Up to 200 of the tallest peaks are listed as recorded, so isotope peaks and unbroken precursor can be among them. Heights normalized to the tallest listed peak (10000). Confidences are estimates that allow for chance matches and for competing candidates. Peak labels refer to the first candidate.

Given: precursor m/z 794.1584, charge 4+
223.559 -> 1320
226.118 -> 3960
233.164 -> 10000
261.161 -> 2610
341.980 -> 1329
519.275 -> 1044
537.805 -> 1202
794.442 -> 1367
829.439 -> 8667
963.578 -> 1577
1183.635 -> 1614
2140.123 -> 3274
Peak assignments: a2 233.164 | y9 829.439 | PQ internal 226.118 | y22 2140.123 | b2 261.161 | y5 519.275
Top candidate: FIENYAAPQPATEKKEEGAAAKPAAAATEAK
Probability: 0.60

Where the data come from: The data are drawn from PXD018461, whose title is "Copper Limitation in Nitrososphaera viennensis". Species: Nitrososphaera viennensis EN76. Conditions of this sample: strain: EN76; material: cells; treatment: copper limitation (TETA chelator); time: 13 days; extract: TRIzol protein extract. Proteolysis was carried out with trypsin. The measurements were made on Q Exactive Plus. The software merged each recognised isotope cluster into one peak at charge 1.